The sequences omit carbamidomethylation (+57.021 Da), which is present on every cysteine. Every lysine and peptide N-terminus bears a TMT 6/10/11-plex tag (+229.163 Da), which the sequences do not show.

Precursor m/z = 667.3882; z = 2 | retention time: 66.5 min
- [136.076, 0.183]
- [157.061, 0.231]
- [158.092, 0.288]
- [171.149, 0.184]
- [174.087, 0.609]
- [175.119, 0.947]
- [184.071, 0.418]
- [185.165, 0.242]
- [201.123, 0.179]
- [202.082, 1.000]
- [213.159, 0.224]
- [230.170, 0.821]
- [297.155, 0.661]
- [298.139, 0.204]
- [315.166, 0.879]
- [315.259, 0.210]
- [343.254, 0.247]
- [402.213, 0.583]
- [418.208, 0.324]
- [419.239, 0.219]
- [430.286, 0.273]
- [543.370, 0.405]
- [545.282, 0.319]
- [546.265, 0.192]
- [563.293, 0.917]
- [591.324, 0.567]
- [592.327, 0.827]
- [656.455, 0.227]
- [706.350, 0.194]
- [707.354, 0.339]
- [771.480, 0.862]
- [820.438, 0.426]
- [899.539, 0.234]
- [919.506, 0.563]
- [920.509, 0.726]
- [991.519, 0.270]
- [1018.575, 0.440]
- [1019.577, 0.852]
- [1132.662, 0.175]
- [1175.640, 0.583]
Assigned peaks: y1 at 175.119, y4 at 563.293, y8 at 991.519, b1 at 343.254, b2 at 430.286, b3 at 543.370, b4 at 656.455, b5 at 771.480, b6 at 899.539, y1-NH3 at 158.092, y3-NH3 at 418.208, y4-H2O at 545.282, y4-NH3 at 546.265, a1 at 315.259, imm Y at 136.076, intact tag at 230.170
Interpretation: LSLIDQPYR [0.99]
Modifications: only the fixed ones
Elemental formula: C58[13C]4H101N14[15N]O17
Calculated mass: 1332.7604 Da
Protein match: Protein palisade (psd, Q9VMK3)
Protein positions: 352-360
Protein's organism: Drosophila melanogaster
Measured neutral mass: 1332.762 Da
Stretches of unproven order: P7-Y8

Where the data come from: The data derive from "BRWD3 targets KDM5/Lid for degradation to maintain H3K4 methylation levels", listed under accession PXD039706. The biological material was derived from Drosophila melanogaster. Experimental condition: material: embryos; time: 18-24 h after egg laying; extract: anti-HA immunoprecipitation; mixed conditions: BRWD3-HA IP and Oregon-R control IP, 3 replicates each. Protein digestion was performed with trypsin. Instrument: Orbitrap Fusion, HCD.